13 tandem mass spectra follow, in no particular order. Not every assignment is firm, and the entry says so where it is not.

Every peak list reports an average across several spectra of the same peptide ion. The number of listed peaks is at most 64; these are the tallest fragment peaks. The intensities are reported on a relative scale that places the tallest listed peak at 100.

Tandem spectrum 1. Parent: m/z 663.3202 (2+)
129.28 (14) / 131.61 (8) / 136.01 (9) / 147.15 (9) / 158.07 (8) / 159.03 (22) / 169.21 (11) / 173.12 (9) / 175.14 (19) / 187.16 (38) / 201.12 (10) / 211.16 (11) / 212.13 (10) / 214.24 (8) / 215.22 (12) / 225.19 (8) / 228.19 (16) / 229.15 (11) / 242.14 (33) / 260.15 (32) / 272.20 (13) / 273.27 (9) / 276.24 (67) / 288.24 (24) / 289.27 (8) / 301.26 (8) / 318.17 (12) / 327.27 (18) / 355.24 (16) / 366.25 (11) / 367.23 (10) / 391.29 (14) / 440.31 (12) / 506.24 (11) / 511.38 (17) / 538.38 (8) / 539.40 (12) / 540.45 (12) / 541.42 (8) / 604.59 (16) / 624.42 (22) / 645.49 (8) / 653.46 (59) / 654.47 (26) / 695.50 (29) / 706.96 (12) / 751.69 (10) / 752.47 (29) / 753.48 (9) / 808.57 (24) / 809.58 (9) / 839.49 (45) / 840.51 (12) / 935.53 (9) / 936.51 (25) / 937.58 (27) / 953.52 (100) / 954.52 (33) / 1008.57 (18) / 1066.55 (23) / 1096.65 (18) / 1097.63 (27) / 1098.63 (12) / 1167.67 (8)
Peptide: SATINSVFDDTR, 99%
Calculated monoisotopic mass: 1324.6259 Da
Stretches of unproven order: S1-A2
Fragment assignments: 159.03 -> b2; 175.14 -> y1; 242.14 -> b3-H2O; 260.15 -> b3; 276.24 -> y2; 355.24 -> b4-H2O; 391.29 -> y3; 506.24 -> y4; 645.49 -> a7; 653.46 -> y5; 752.47 -> y6; 753.48 -> y6 M+1; 839.49 -> y7; 840.51 -> y7 M+1; 935.53 -> b9; 936.51 -> y8-NH3; 953.52 -> y8; 954.52 -> y8 M+1; 1066.55 -> y9; 1167.67 -> y10

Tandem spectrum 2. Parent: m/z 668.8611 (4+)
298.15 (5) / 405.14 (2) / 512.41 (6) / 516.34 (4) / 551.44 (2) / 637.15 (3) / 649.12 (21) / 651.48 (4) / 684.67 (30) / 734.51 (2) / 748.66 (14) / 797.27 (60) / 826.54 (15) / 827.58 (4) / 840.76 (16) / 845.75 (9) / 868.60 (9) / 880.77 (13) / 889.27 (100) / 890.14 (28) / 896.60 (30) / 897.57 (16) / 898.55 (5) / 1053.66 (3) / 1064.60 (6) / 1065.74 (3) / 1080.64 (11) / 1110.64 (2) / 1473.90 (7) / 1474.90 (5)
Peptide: RLLQGQEAPSPQAGIVLNQRPDER, 90%
Calculated monoisotopic mass: 2671.4154 Da
Stretches of unproven order: R1-A8, G14-R20, P21-R24
Fragment assignments: 516.34 -> y4; 551.44 -> b5-NH3; 649.12 -> y11(2+); 684.67 -> y12(2+); 748.66 -> y13(2+); 797.27 -> y14(2+); 840.76 -> y15(2+); 868.60 -> a8; 889.27 -> y16(2+); 896.60 -> b8; 897.57 -> b8 M+1; 1080.64 -> b10

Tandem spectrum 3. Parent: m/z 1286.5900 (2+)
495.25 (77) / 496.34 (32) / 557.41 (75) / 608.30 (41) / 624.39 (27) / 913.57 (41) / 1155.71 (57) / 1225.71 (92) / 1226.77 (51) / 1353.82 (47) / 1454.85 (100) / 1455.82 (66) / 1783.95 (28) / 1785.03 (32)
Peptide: TMDM(+15.99)MYTDITQALEANGIQANPK, 35% / TMDMM(+15.99)YTDITQALEANGIQANPK, 25% / TM(+15.99)DMMYTDITQALEANGIQANPK, 25%
Localization is not certain.
Fragment assignments for the first candidate: 495.25 -> b4; 496.34 -> b4 M+1; 557.41 -> y5; 608.30 -> b5-H2O; 1225.71 -> y12; 1226.77 -> y12 M+1; 1353.82 -> y13; 1454.85 -> y14; 1455.82 -> y14 M+1; 1783.95 -> y17; 1785.03 -> y17 M+1

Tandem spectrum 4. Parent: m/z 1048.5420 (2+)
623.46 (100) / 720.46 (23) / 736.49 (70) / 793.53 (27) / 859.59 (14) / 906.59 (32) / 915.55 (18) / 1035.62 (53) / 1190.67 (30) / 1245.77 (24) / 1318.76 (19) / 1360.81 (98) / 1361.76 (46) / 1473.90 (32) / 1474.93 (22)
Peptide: SGLIDHLGIEPLMMEALEK, 90%
Calculated monoisotopic mass: 2095.0693 Da
Stretches of unproven order: S1-H6, P11-L12, M14-K19
Fragment assignments: 623.46 -> b6; 720.46 -> y6; 736.49 -> b7; 793.53 -> b8; 906.59 -> b9; 1035.62 -> b10; 1190.67 -> y10; 1245.77 -> b12; 1360.81 -> y12; 1361.76 -> y12 M+1; 1473.90 -> y13; 1474.93 -> y13 M+1

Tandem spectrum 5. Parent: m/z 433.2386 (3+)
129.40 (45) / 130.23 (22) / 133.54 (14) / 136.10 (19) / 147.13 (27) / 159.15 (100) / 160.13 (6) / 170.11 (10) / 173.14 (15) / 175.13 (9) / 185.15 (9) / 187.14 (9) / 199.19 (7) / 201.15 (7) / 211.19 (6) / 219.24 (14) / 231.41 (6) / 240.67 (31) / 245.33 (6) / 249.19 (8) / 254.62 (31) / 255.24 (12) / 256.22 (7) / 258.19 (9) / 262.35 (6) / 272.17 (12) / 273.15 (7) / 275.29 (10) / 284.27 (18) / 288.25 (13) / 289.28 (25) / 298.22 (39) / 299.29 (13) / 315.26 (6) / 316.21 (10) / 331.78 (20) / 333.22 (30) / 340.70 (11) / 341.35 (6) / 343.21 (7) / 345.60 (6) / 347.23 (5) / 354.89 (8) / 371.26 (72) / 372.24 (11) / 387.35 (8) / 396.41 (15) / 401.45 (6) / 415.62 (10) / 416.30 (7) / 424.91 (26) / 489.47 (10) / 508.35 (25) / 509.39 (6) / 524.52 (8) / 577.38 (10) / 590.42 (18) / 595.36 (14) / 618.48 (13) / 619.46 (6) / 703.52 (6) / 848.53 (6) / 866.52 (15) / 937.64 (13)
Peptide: RVDHSLTGVWK, 99%
Calculated monoisotopic mass: 1296.6939 Da
Stretches of unproven order: R1-D3
Fragment assignments: 147.13 -> y1; 159.15 -> imm. W; 245.33 -> y4(2+); 254.62 -> b4(2+); 289.28 -> b5-H2O(2+); 298.22 -> b5(2+); 315.26 -> y2-H2O; 316.21 -> y2-NH3; 333.22 -> y2; 354.89 -> b6(2+); 371.26 -> b3; 372.24 -> b3 M+1; 424.91 -> b8-H2O(2+); 489.47 -> y4; 508.35 -> b4; 509.39 -> b4 M+1; 577.38 -> b5-H2O; 590.42 -> y5; 595.36 -> b5; 703.52 -> y6; 848.53 -> b8-H2O; 866.52 -> b8

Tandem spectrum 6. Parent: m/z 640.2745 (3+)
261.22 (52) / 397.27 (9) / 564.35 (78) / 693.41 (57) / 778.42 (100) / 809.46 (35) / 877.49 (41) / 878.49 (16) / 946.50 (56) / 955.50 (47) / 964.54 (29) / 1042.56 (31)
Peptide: SFHGYADVSFDETSDGGK, 90%
Calculated monoisotopic mass: 1917.8017 Da
Taxon: Zea mays
Stretches of unproven order: S1-D7, F10-D11, T13-D15, G16-K18
Fragment assignments: 261.22 -> y3; 564.35 -> y6; 693.41 -> y7; 778.42 -> b7; 877.49 -> b8; 878.49 -> b8 M+1; 946.50 -> b9-H2O; 955.50 -> y9; 964.54 -> b9; 1042.56 -> y10

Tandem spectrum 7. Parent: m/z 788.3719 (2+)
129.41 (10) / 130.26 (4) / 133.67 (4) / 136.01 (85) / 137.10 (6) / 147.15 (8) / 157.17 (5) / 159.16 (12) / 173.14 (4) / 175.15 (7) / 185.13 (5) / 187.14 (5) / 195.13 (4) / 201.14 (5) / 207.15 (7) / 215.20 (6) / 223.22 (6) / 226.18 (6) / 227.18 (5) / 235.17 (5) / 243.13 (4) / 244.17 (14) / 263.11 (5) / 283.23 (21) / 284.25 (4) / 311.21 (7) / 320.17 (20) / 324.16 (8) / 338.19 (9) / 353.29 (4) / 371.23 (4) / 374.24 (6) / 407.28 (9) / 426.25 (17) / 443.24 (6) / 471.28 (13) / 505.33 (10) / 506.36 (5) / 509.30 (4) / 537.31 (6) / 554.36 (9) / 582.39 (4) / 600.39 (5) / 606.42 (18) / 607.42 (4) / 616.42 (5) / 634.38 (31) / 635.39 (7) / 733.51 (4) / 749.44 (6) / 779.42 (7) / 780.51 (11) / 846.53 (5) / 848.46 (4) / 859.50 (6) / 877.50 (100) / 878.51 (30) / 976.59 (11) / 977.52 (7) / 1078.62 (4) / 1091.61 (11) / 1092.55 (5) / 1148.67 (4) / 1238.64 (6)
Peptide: SSYFDVPPEFYPK, 99%
Calculated monoisotopic mass: 1574.7293 Da
Stretches of unproven order: P8-E9, P12-K13
Fragment assignments: 136.01 -> imm. Y; 147.15 -> y1 or a2; 157.17 -> b2-H2O; 175.15 -> b2; 226.18 -> y2-H2O; 244.17 -> y2; 320.17 -> b3-H2O; 338.19 -> b3; 407.28 -> y3; 554.36 -> y4; 582.39 -> b5-H2O; 600.39 -> b5; 780.51 -> y6; 859.50 -> y7-H2O; 877.50 -> y7; 878.51 -> y7 M+1; 976.59 -> y8; 977.52 -> y8 M+1; 1091.61 -> y9; 1092.55 -> y9 M+1; 1238.64 -> y10

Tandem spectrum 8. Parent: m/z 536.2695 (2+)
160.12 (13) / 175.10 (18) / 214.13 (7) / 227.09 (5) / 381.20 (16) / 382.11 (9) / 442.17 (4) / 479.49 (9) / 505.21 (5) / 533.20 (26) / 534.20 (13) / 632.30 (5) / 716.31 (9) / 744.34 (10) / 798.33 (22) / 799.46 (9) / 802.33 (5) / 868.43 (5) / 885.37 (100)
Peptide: SVSSGSVSYAK, 90%
Calculated monoisotopic mass: 1070.5244 Da
Stretches of unproven order: S1-V2, S4-S6, V7-S8, Y9-K11
Fragment assignments: 381.20 -> y3; 505.21 -> b6; 798.33 -> y8; 799.46 -> y8 M+1; 868.43 -> y9-NH3; 885.37 -> y9

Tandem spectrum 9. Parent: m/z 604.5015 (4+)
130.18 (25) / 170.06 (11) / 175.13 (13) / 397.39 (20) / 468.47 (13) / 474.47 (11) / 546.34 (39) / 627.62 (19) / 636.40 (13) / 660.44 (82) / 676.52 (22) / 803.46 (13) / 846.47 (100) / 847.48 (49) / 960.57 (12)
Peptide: THDGHSWGM(+15.99)DNDSLWNFDHK, 55%
Fragment assignments: 130.18 -> y1-NH3; 546.34 -> y4; 627.62 -> b11(2+); 660.44 -> y5; 676.52 -> b12-H2O(2+); 803.46 -> b7-H2O; 846.47 -> y6; 847.48 -> y6 M+1

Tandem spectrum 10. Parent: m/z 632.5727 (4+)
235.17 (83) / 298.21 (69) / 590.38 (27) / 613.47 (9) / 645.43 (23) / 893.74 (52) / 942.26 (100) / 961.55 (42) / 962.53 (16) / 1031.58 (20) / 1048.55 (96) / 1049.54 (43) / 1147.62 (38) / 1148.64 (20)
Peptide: SPLLPHPPPSQTQVSSANQHYNK, 90%
Calculated monoisotopic mass: 2526.2615 Da
Stretches of unproven order: S1-L3, L4-H6, P8-Q13, S16-K23
Fragment assignments: 298.21 -> b3; 590.38 -> y16-H2O(3+) or y16-NH3(3+); 645.43 -> b6; 893.74 -> y16(2+); 942.26 -> y17(2+); 961.55 -> y8; 962.53 -> y8 M+1; 1031.58 -> y9-NH3; 1048.55 -> y9; 1049.54 -> y9 M+1; 1147.62 -> y10; 1148.64 -> y10 M+1

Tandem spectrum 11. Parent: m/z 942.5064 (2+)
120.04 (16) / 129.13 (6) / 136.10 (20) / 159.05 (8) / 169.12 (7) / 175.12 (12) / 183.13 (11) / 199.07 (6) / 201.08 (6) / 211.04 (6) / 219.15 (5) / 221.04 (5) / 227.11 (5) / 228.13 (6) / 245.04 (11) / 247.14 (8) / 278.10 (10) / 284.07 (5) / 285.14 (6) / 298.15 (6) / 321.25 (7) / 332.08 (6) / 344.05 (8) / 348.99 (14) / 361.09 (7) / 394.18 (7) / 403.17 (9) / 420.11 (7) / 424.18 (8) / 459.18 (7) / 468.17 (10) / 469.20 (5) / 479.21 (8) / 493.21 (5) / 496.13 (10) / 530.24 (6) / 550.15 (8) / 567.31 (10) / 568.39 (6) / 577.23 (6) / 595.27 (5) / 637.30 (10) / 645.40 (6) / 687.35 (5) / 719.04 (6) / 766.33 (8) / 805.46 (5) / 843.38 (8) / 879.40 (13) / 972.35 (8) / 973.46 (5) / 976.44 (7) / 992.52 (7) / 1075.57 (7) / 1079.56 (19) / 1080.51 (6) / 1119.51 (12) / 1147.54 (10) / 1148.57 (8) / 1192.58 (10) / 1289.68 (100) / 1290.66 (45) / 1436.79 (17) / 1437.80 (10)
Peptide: VGYGAFPLSIIEYLWR, 99%
Calculated monoisotopic mass: 1882.9982 Da
Stretches of unproven order: V1-A5, Y13-L14
Fragment assignments: 120.04 -> imm. F; 129.13 -> a2; 136.10 -> imm. Y; 159.05 -> imm. W; 175.12 -> y1; 344.05 -> y2-NH3; 361.09 -> y2; 420.11 -> a5; 567.31 -> a6; 577.23 -> b6-H2O; 595.27 -> b6; 637.30 -> y4; 645.40 -> y10(2+); 719.04 -> y11(2+); 766.33 -> y5; 805.46 -> b8; 879.40 -> y6; 992.52 -> y7; 1079.56 -> y8; 1080.51 -> y8 M+1; 1192.58 -> y9; 1289.68 -> y10; 1290.66 -> y10 M+1; 1436.79 -> y11; 1437.80 -> y11 M+1

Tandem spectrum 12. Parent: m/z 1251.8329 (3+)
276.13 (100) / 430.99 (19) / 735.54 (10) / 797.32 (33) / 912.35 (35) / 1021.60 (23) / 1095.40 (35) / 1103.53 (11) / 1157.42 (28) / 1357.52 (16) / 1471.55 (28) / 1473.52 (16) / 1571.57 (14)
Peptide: SANYDEDDVEADDEPEIIYVDEADEDNYEDTR, 60%
Fragment assignments: 276.13 -> y2; 797.32 -> y6; 912.35 -> y7; 1357.52 -> b24(2+); 1471.55 -> y12

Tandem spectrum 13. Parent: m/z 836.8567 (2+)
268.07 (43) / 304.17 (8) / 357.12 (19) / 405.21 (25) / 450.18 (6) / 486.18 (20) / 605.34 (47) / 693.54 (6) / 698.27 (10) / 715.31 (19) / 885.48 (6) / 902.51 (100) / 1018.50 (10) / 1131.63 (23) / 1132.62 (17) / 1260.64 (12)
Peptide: S(+79.97)SSAENDPTVTVTER, 40% / SS(+79.97)SAENDPTVTVTER, 35% / SSS(+79.97)AENDPTVTVTER, 15%
Localization is not certain.
Fragment assignments for the first candidate: 304.17 -> y2; 405.21 -> y3; 486.18 -> y4-H2O; 605.34 -> y5; 885.48 -> y8-NH3; 902.51 -> y8; 1131.63 -> y10; 1132.62 -> y10 M+1; 1260.64 -> y11

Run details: Material from Zea mays was analysed. Precursors were fragmented using HCD. Fragment masses are of low resolution, good to about 0.5 m/z.